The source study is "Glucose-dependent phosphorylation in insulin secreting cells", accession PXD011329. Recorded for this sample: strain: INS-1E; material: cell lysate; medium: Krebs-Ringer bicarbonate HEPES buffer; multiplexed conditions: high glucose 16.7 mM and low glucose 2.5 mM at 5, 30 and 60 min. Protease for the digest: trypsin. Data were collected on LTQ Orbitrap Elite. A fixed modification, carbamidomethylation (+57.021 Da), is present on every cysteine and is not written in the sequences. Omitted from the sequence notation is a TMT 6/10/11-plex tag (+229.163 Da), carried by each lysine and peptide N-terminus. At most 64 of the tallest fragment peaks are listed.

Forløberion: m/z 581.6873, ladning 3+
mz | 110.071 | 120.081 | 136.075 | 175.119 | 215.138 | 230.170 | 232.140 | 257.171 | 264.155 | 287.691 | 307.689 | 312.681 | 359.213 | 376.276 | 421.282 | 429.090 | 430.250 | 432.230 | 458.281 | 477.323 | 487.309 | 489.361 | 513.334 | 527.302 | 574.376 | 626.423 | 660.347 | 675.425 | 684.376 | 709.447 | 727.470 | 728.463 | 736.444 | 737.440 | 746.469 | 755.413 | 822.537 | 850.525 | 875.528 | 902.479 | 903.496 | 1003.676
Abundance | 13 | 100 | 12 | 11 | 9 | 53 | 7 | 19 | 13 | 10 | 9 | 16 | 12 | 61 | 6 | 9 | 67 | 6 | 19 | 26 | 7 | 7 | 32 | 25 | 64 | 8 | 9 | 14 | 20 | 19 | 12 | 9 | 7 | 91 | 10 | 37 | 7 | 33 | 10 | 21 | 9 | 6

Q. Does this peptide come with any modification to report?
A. No, there is none to report.

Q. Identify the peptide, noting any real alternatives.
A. EAPPIIFATPTK (confident, 99%)

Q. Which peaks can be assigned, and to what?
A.
120.081 → immonium F
230.170 → intact tag
287.691 → y3^2
359.213 → b1
376.276 → y1
421.282 → int. PPII
430.250 → b2
477.323 → y2
527.302 → b3
574.376 → y3
675.425 → y4
709.447 → a5
737.440 → b5
850.525 → b6

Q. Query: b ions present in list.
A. b1, b2, b3, b5 and b6.